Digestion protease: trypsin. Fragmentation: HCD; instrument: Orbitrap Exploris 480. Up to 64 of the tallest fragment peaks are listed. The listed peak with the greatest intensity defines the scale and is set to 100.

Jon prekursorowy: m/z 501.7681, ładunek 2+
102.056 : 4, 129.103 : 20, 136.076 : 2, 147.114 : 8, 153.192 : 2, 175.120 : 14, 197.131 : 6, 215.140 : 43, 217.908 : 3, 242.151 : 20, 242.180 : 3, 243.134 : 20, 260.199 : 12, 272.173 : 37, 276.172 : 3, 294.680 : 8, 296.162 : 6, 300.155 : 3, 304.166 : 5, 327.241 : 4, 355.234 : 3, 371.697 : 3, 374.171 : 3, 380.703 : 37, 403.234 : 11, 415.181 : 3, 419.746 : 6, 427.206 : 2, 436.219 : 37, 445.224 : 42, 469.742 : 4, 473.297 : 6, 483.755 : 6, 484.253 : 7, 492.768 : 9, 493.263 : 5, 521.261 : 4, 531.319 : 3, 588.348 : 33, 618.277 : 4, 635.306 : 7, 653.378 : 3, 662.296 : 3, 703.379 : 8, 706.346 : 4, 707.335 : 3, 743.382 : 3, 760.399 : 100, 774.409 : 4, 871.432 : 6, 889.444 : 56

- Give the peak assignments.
  y7 at 760.399, y8 at 889.444, a2 at 215.140, y8++ at 445.224, y7++ at 380.703, y8-H2O++ at 436.219, y5 at 588.348, b2 at 243.134, y1 at 175.120, y3 at 403.234, parent-H2O++ at 492.768, y6 at 703.379, y5++ at 294.680, y8-H2O at 871.432, y2 at 304.166, E immonium at 102.056, y4 at 531.319, b3 at 300.155, y7-H2O++ at 371.697, y7-NH3 at 743.382, b4 at 415.181

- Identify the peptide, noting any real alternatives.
  IEGDGKVER
Confidence: near certain, 99%